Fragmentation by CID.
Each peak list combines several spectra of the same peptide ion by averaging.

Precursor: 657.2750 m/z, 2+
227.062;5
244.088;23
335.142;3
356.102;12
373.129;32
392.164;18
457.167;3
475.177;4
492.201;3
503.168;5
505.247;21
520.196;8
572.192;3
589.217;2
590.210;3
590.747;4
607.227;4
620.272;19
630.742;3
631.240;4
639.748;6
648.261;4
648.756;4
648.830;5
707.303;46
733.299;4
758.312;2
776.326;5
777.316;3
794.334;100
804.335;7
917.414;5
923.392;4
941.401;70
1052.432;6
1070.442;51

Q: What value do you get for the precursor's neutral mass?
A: 1312.535 Da, obtained as 2 × (m/z − 1.00728).

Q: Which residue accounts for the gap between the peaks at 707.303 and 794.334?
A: The interval measures 87.031 and matches serine (S), residue mass 87.032.

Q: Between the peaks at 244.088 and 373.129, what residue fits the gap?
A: Taking the difference yields 129.041, in agreement with glutamate (E), residue mass 129.043.

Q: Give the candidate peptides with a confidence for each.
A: DQEFSSDLGC(cam)R
Confidence: 0.99

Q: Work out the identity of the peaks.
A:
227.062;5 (b2-17)
244.088;23 (b2)
335.142;3 (y2)
356.102;12 (b3-17)
373.129;32 (b3)
392.164;18 (y3)
457.167;3 (none)
475.177;4 (none)
492.201;3 (a4)
503.168;5 (b4-17)
505.247;21 (y4)
520.196;8 (b4)
572.192;3 (none)
589.217;2 (b5-18)
590.210;3 (none)
590.747;4 (y10-18(2+))
607.227;4 (b5)
620.272;19 (y5)
630.742;3 (none)
631.240;4 (none)
639.748;6 (none)
648.261;4 (precursor-18(2+))
648.756;4 (precursor-17(2+))
648.830;5 (none)
707.303;46 (y6)
733.299;4 (none)
758.312;2 (none)
776.326;5 (y7-18)
777.316;3 (y7-18 iso1)
794.334;100 (y7)
804.335;7 (none)
917.414;5 (none)
923.392;4 (y8-18)
941.401;70 (y8)
1052.432;6 (y9-18)
1070.442;51 (y9)

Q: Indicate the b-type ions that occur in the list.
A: b2, b3, b4 and b5.

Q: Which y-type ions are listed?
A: y2, y3, y4, y5, y6, y7, y8 and y9.